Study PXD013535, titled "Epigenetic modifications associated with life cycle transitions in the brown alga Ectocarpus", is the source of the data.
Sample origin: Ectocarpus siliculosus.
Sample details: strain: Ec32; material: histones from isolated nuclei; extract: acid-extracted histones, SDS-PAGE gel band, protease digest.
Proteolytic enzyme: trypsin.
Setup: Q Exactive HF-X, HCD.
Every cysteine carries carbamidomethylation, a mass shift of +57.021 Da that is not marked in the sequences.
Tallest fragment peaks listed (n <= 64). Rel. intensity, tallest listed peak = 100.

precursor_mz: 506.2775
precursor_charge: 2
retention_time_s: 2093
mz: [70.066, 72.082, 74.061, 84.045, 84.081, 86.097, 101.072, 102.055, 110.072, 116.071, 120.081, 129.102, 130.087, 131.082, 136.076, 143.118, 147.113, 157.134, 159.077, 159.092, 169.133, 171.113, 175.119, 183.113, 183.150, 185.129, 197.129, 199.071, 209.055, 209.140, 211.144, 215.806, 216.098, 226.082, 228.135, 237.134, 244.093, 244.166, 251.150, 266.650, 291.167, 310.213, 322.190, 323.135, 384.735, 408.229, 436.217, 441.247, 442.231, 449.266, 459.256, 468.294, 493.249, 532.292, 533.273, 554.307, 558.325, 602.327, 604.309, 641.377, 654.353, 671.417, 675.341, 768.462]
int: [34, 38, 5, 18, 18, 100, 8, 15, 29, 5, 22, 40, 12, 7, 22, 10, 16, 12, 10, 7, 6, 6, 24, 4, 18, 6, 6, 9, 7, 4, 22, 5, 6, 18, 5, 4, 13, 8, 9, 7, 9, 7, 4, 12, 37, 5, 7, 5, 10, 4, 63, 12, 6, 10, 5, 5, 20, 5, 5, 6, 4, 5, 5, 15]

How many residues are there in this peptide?
Residue count: 10.

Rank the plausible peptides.
ENPLVPASGK
ID confidence: confident, 99%

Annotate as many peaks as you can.
70.07 (immonium P), 72.08 (immonium V), 84.05 (immonium E-H2O), 84.08 (immonium K-NH3), 86.10 (immonium L/I), 102.06 (a1), 129.10 (y1-H2O), 130.09 (y1-NH3), 131.08 (internal AS-CO), 147.11 (y1), 159.08 (internal AS), 169.13 (internal VP-CO), 183.15 (internal PL-CO), 197.13 (internal VP), 211.14 (internal PL), 216.10 (a2), 226.08 (b2-H2O), 244.09 (b2), 291.17 (y3), 310.21 (internal PLV), 323.14 (b3-H2O), 384.74 (y8++), 436.22 (b4-H2O), 441.25 (y5-H2O), 442.23 (y5-NH3), 459.26 (y5), 558.33 (y6), 768.46 (y8)

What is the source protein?
Transmembrane emp24 protein transport domain containing 9 (Esi_0012_0036, D8LDF7), residues 65 to 74.

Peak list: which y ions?
y1, y3, y5, y6 and y8.

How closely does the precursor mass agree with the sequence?
Calculated m/z 506.2771 implies an error of +0.8 ppm.

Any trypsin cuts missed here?
None present.